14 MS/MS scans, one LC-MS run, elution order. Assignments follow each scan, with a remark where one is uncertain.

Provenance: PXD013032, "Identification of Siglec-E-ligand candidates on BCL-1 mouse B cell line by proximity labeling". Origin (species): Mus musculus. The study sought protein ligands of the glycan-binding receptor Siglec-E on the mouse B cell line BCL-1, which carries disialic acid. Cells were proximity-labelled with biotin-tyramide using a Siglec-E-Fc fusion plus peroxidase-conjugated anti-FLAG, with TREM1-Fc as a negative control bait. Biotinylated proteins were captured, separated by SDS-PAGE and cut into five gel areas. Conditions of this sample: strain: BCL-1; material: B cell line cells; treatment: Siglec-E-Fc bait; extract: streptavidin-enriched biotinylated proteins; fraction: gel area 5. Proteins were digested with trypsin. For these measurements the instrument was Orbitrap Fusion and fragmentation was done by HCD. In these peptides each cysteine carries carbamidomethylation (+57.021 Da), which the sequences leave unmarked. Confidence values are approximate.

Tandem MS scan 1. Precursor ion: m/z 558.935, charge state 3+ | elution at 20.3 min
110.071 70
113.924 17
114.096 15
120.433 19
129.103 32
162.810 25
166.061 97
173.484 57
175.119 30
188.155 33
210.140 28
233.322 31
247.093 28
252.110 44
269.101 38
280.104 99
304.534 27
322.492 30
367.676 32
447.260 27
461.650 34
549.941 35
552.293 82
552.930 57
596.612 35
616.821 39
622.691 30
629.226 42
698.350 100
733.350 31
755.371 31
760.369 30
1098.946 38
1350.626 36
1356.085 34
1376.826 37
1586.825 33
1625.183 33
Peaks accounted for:
175.119  y1 +R
552.293  y10++
616.821  y11++ +E
698.350  y12++ +Y
755.371  y13++ +N
166.061  b1 +(+27.99)-H
280.104  b2 +N
629.226  b5 +YEG
252.110  a2
552.930  p-H2O+++
110.071  imm H
Proposed peptides:
#1 (+27.99)-HNYEGPETSTSLRR | very weak, 35%
Observed mass: 1673.783 Da

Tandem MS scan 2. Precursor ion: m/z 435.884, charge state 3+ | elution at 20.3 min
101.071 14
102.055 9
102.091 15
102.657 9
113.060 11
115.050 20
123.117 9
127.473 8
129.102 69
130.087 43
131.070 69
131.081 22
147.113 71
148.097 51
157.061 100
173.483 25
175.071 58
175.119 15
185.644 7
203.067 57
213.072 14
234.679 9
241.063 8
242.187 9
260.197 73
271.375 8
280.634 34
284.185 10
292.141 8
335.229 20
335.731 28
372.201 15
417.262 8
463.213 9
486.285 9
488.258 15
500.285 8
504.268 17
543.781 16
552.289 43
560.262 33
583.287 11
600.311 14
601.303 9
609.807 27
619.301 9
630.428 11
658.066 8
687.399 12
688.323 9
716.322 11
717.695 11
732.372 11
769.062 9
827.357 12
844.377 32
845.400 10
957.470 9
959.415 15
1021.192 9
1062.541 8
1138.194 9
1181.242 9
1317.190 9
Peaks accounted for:
147.113  y1 +K
260.197  y2 +L
504.268  y4 +S(+27.99)E
619.301  y5 +D
732.372  y6 +L
488.258  y8++ +SR
552.289  y9++ +Q
609.807  y10++ +D
203.067  b2 +SD
129.102  y1-H2O
130.087  y1-NH3
242.187  y2-H2O
543.781  y9-NH3++
175.071  a2
372.201  internal QSR
101.071  imm Q
102.055  imm E
Proposed peptides:
#1 SDQSRLDS(+27.99)ELK | strong, 90%
Calculated monoisotopic mass: 1304.6208 Da | Observed mass: 1304.630 Da

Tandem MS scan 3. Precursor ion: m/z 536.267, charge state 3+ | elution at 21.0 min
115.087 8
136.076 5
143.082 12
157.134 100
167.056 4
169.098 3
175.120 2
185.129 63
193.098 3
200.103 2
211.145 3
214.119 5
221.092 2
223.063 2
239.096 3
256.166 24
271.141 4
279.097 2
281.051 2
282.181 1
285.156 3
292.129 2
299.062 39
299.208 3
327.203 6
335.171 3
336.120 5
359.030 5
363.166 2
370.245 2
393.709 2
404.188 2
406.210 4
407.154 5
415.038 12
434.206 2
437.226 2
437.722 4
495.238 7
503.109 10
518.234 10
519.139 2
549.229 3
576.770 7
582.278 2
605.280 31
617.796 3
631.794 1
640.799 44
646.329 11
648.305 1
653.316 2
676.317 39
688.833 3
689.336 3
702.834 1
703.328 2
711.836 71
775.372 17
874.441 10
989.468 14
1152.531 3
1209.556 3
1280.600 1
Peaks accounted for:
175.120  y1 +R
404.188  y3 +NS(+27.99)
518.234  y4 +N
646.329  y5 +K
775.372  y6 +E
874.441  y7 +V
437.722  y7++
989.468  y8 +D
495.238  y8++
1152.531  y9 +Y
576.770  y9++
1209.556  y10 +G
605.280  y10++
1280.600  y11 +A
640.799  y11++
676.317  y12++ +A
711.836  y13++ +A
185.129  b2 +AL
256.166  b3 +A
327.203  b4 +A
631.794  y11-H2O++
702.834  y13-H2O++
703.328  y13-NH3++
157.134  a2
299.208  a4
115.087  internal AA-CO
143.082  internal AA
193.098  internal GY-CO
200.103  internal AAG
214.119  internal AAA
221.092  internal GY
271.141  internal AAAG
279.097  internal YD
292.129  internal AGY
336.120  internal GYD
363.166  internal AAGY
136.076  imm Y
Proposed peptides:
#1 ALAAAGYDVEKNNS(+27.99)R | strong, 85%
Calculated monoisotopic mass: 1605.7747 Da | Observed mass: 1605.779 Da

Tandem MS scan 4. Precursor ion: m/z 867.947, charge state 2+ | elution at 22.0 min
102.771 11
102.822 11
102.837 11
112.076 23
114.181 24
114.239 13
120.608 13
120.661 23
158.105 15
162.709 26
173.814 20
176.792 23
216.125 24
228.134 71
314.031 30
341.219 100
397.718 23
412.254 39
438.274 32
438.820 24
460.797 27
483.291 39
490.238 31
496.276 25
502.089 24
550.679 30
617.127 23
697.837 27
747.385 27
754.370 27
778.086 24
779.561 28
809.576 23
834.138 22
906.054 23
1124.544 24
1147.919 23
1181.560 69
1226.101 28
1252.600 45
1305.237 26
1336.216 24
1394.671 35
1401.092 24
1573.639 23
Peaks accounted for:
490.238  y4
747.385  y6 +EK
1124.544  y9 +YDV
1181.560  y10 +G
1252.600  y11 +A
1394.671  y13 +AA
697.837  y13++
754.370  y14++ +L
228.134  b2 +K(+27.99)A
341.219  b3 +L
412.254  b4 +A
483.291  b5 +A
Proposed peptides:
#1 K(+27.99)ALAAAGYDVEKNNSR | strong, 90%
Calculated monoisotopic mass: 1733.8697 Da | Observed mass: 1733.879 Da

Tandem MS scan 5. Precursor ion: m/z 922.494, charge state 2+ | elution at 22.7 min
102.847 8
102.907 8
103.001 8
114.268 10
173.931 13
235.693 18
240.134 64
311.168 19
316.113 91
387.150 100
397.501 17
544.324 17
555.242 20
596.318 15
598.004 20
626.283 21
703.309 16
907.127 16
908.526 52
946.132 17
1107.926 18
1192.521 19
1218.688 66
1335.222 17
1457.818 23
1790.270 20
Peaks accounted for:
908.526  y9
1218.688  y13
1457.818  y16 +PAA
316.113  b3 +(+27.99)-SEA
387.150  b4 +A
555.242  b6 +PA
626.283  b7 +A
240.134  internal AAP
Proposed peptides:
#1 (+27.99)-SEAAPAAPAAAPPAEKAPAK | very weak, 30%
#2 S(+27.99)EAAPAAPAAAPPAEKAPAK | very weak, 10%
Positional isomers that this scan does not fully resolve.
Observed mass: 1842.973 Da

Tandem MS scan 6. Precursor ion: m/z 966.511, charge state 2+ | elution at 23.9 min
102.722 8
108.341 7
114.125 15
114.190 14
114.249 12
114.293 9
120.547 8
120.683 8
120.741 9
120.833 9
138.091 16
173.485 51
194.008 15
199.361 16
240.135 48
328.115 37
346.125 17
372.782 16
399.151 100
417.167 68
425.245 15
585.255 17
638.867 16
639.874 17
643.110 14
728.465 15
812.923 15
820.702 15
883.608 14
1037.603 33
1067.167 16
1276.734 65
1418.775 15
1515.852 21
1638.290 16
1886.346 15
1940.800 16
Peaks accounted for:
1037.603  y10
1276.734  y13 +PAA
638.867  y13++
1418.775  y15 +AA
1515.852  y16 +P
346.125  b3 +(+27.99)-SET
417.167  b4 +A
585.255  b6 +PA
328.115  b3-H2O
399.151  b4-H2O
240.135  internal APA
Proposed peptides:
#1 (+27.99)-SETAPAAPAAPAPAEKTPVK | very weak, 30%
#2 S(+27.99)ETAPAAPAAPAPAEKTPVK | very weak, 5%
Positional isomers that this scan does not fully resolve.
Observed mass: 1931.007 Da

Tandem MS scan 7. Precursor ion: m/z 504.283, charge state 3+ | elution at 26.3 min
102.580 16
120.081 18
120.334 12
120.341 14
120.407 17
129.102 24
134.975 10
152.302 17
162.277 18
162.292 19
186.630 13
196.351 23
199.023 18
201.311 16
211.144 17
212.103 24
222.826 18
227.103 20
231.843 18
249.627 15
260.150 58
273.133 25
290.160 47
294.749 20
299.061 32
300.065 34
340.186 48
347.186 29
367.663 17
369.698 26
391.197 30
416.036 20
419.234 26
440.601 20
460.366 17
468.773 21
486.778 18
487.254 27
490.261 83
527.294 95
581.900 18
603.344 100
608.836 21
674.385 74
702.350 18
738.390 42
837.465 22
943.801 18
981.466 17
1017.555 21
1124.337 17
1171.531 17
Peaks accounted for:
490.261  y4
603.344  y5 +I
674.385  y6 +A
527.294  b4
738.390  b6 +PN
369.698  b6++
837.465  b7 +V
419.234  b7++
Proposed peptides:
#1 RLEQPNVAIS(+27.99)LSR | very weak, 20%
#2 RLEQPNVAISLS(+27.99)R | very weak, 20%
Positional isomers that this scan does not fully resolve.
Observed mass: 1509.827 Da

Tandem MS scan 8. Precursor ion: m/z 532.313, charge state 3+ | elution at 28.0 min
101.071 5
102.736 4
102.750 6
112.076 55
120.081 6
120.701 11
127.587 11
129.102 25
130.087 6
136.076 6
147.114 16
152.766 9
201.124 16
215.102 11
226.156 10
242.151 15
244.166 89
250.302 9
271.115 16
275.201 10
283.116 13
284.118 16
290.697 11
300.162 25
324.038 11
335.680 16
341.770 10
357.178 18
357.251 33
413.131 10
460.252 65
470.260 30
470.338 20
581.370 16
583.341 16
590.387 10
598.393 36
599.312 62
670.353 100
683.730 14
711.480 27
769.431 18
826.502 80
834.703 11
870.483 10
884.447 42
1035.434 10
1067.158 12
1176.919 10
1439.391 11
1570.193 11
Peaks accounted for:
147.114  y1 +K
244.166  y2 +P
357.251  y3 +L
470.338  y4 +I
598.393  y5 +Q
711.480  y6 +L
826.502  y7 +D
599.312  b5
300.162  b5++
670.353  b6 +A
335.680  b6++
769.431  b7 +V
884.447  b8 +D
129.102  y1-H2O
130.087  y1-NH3
226.156  y2-H2O
581.370  y5-NH3
215.102  internal VD
242.151  internal LQ
357.178  internal DLQ
470.260  internal DLQI
101.071  imm Q
Proposed peptides:
#1 KADQK(+27.99)AVDLQILPK | strong, 85%
Calculated monoisotopic mass: 1593.9090 Da | Observed mass: 1593.917 Da

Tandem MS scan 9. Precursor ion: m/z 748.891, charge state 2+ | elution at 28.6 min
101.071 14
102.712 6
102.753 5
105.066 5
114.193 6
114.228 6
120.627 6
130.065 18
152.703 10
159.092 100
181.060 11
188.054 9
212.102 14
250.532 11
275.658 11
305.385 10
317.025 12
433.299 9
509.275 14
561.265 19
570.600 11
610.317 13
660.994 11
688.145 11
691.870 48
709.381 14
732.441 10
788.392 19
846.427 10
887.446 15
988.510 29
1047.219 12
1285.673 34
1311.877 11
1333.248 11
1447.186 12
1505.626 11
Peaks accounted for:
561.265  y5
788.392  y7 +NL
887.446  y8 +V
988.510  y9 +T
1285.673  y12 +PSL
691.870  y13++ +P
212.102  b3 +GGP
509.275  b6 +PSL
610.317  b7 +T
709.381  b8 +V
Proposed peptides:
#1 GGPPSLTVNLGEEAR | strong, 90%
Calculated monoisotopic mass: 1495.7631 Da | Observed mass: 1495.767 Da | Specificity: one end was not made by the enzyme

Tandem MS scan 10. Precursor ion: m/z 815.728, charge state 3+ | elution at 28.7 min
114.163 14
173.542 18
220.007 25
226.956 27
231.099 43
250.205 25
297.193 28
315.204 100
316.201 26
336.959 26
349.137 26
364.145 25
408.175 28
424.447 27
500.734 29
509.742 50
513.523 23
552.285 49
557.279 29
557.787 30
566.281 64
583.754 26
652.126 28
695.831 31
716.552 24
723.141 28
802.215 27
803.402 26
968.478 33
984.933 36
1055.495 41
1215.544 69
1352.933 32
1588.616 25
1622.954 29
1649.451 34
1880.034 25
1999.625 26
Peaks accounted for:
315.204  y3 +PAK
968.478  y8
1055.495  y9 +S
1215.544  y10 +C
231.099  b2 +TE
509.742  b9++
566.281  b10++ +L
695.831  b12++ +VC
297.193  y3-H2O
500.734  b9-H2O++
557.279  b10-H2O++
Proposed peptides:
#1 TEALNHHNTLVCSVT(+27.99)DFYPAK | very weak, 35%
Observed mass: 2444.162 Da

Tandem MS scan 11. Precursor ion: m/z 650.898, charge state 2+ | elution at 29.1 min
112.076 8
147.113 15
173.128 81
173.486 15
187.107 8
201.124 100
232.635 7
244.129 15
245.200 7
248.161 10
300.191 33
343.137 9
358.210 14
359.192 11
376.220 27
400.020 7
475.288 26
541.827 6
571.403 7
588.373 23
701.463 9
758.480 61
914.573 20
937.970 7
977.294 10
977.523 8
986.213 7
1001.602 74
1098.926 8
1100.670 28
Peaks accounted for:
147.113  y1 +K
248.161  y2 +T
376.220  y3 +Q
475.288  y4 +V
588.373  y5 +L
701.463  y6 +I
758.480  y7 +G
914.573  y8 +K(+27.99)
1001.602  y9 +S
1100.670  y10 +V
201.124  b2 +SL
300.191  b3 +V
358.210  y3-H2O
359.192  y3-NH3
173.128  a2
187.107  internal VS
244.129  internal SK(+27.99)
Proposed peptides:
#1 SLVSK(+27.99)GILVQTK | strong, 90%
Calculated monoisotopic mass: 1299.7762 Da | Observed mass: 1299.781 Da

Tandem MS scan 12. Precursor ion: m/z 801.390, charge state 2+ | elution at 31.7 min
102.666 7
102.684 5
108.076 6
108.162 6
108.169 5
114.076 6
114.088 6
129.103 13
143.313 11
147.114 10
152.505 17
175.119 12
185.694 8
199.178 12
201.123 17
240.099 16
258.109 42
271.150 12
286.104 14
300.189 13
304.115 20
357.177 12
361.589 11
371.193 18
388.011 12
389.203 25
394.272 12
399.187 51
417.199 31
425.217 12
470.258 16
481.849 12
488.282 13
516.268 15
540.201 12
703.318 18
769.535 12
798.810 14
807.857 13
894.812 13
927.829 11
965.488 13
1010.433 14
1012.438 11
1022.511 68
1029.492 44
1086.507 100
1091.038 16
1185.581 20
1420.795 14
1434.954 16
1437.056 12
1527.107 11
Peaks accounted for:
175.119  y1 +R
703.318  y5
1029.492  y8 +PTQ
1086.507  y9 +G
1185.581  y10 +V
304.115  b3 +(+27.99)-TSS
417.199  b4 +L
516.268  b5 +V
965.488  y8-CH4SO
1022.511  y9-CH4SO
286.104  b3-H2O
399.187  b4-H2O
389.203  a4
Proposed peptides:
#1 (+27.99)-TSSLVGPTQSFFM(+15.99)R | very weak, 25%
Observed mass: 1600.765 Da

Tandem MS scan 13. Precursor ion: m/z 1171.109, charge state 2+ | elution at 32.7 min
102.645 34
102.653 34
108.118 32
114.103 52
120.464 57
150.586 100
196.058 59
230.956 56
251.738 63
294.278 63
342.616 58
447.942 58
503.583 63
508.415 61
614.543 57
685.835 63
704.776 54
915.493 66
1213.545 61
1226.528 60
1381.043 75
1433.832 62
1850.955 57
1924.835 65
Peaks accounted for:
1850.955  b15
Proposed peptides:
#1 RWFVEVEGTVKAYVWDNNK with an M+1 precursor | very weak, 30%
Observed mass: 2340.203 Da (M+1 peak)

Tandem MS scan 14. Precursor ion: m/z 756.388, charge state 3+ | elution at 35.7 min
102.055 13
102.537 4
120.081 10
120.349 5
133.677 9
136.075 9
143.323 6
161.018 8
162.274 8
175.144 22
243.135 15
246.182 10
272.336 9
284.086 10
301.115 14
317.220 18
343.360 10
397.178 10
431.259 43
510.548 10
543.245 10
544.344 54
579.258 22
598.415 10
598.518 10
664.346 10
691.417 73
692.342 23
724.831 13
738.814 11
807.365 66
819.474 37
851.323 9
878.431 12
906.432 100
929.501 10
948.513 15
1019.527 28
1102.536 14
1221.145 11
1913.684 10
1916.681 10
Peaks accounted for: no ion series assigned
Proposed peptides: none found
Observed mass: 2266.142 Da